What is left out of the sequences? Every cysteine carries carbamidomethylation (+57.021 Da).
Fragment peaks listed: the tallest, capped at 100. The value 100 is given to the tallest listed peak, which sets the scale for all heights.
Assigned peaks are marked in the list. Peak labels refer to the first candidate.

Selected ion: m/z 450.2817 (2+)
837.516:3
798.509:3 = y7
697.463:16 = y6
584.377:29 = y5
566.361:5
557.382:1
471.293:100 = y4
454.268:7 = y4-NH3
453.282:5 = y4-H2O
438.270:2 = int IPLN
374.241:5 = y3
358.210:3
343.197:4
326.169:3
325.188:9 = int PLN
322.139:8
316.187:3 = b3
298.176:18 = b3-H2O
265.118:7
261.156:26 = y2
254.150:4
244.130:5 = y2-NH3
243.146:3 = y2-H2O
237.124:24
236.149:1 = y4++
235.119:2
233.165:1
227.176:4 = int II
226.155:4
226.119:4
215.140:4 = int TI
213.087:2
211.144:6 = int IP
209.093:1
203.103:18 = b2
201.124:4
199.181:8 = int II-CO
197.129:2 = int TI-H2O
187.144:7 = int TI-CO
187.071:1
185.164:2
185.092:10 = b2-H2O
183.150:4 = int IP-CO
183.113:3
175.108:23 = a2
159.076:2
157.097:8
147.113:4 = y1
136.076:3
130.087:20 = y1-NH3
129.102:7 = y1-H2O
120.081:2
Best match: TTIIPLNK (prob. 99%)
Mods: none | Elemental formula: C41H74N10O12 | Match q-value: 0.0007 | Source protein: Structural maintenance of chromosomes protein (LOC113492451, A0A7E5VBM4) | Location: 569-576 | Organism: Trichoplusia ni

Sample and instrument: Organisms in this study: Spodoptera frugiperda and Trichoplusia ni. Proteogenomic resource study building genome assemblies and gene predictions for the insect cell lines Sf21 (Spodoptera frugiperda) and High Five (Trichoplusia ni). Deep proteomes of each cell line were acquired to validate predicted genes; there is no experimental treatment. Sample details: strain: High Five; material: cells; extract: tryptic peptides, high pH reversed-phase prefractionated; method: MaxQuant Andromeda peak list, HCD FTMS. The peptides come from proteins digested with trypsin. Note that fragments of known charge are reported as if singly charged.